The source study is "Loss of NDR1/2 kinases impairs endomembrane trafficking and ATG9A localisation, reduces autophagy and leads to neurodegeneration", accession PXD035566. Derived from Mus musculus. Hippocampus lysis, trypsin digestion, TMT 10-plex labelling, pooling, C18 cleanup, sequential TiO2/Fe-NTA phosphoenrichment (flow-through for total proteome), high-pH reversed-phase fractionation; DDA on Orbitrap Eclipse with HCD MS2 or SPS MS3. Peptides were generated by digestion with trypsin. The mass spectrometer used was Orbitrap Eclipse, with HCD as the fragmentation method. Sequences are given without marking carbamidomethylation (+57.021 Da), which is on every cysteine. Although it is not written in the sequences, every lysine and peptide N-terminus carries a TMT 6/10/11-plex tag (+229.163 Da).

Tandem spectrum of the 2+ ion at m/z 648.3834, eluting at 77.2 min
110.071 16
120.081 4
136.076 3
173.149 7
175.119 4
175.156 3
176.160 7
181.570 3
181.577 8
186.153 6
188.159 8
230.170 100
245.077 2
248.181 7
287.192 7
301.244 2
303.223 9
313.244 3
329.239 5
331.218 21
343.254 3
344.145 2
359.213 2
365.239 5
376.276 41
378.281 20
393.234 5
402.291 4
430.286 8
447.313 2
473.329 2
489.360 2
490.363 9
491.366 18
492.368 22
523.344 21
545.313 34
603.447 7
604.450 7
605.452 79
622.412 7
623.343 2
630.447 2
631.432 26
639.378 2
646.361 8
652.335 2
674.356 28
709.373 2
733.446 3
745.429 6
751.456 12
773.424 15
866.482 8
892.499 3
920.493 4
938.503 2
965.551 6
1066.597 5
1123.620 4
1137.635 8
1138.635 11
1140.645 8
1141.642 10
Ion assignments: intact tag (230.170); y1 (376.276); b3 (545.313); b4 (674.356); y2 (523.344); b1 (331.218); b5 (773.424); y4 (751.456); a1 (303.223); a4 (646.361); b2 (430.286); y5 (866.482); y3 (622.412); a5 (745.429); y6 (965.551); b6 (920.493); imm F (120.081); a2 (402.291); y4-18 (733.446); a6 (892.499); parent-18^2 (639.378); internal VDE (344.145)
Candidate peptides:
#1 TVDEVFK (0.99)
Theoretical neutral mass: 1294.7538 Da
Intensity explained: 49%
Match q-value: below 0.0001
Source protein: Inactive phospholipase C-like protein 2 (Plcl2, Q8K394)
Organism: Mus musculus
Order taken from the database: none